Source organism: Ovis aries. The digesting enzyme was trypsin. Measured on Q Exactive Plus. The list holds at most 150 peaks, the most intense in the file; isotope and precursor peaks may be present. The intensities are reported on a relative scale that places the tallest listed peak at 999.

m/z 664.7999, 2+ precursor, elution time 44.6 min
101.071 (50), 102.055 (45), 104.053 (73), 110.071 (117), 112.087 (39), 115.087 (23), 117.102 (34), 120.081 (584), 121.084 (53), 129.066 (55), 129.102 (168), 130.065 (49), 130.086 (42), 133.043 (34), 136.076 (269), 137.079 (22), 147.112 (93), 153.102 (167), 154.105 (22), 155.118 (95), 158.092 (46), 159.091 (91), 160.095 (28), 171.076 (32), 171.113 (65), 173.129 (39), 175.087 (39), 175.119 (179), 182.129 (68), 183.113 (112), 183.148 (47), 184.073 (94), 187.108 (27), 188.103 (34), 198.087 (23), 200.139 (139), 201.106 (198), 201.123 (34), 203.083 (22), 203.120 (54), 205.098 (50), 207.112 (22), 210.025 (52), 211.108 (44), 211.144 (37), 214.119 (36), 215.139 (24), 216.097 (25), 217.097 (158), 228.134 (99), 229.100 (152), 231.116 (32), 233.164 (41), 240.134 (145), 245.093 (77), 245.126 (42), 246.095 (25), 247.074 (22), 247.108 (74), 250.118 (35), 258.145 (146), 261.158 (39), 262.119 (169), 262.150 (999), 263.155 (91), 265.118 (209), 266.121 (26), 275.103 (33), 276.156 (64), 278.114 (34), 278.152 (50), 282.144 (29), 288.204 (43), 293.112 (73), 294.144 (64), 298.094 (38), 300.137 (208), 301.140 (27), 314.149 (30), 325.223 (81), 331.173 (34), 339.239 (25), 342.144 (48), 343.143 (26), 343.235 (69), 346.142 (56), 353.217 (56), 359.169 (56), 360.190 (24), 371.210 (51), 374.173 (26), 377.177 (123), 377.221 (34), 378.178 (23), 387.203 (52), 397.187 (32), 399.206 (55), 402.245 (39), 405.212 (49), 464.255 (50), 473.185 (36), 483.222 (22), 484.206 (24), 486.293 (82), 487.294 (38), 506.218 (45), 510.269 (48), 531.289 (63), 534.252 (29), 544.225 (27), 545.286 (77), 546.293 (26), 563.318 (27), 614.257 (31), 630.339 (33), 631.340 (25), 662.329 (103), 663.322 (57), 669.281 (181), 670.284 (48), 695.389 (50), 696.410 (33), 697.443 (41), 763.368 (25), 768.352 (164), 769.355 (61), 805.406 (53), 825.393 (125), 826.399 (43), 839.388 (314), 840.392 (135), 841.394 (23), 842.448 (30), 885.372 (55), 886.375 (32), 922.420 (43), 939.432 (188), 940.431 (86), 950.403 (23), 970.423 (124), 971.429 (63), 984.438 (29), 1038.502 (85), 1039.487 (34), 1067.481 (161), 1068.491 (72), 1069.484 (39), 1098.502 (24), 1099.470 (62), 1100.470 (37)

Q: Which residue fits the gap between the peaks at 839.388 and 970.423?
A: gap=131.035; residue=methionine (M); residue mass=131.040

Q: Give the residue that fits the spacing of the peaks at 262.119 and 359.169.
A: A residue mass of 97.053, that of proline (P), matches the observed gap of 97.050.

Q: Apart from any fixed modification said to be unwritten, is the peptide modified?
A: Yes, deamidation on N9.

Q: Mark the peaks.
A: y1 +R at 175.119, y2 +S at 262.150, y3 +N(+0.98) at 377.177, y4 +E at 506.218, y5 +Y at 669.281, y6 +V at 768.352, y7 +A at 839.388, y8 +M at 970.423, y9 +P at 1067.481, b2 +FN at 262.119, b3 +P at 359.169, y1-NH3 at 158.092, y2-NH3 at 245.126, b2-NH3 at 245.093, b3-NH3 at 342.144, b4-NH3 at 473.185, b5-NH3 at 544.225, a3 at 331.173, int. PMA at 300.137, int. NPM at 343.143, int. PMAV at 399.206, imm. E at 102.055, imm. M at 104.053, imm. R-NH3 at 112.087, imm. F at 120.081, imm. Y at 136.076, imm. F+i at 121.084, imm. Y+i at 137.079, b2-NH3+i at 246.095, y2+i at 263.155, int. PMA+i at 301.140, y3+i at 378.178, y5+i at 670.284, y6+i at 769.355, y7+i at 840.392, y7+2i at 841.394, y8+i at 971.429, y9+i at 1068.491

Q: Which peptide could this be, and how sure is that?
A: FNPMAVYEN(+0.98)SR (confidence 0.99)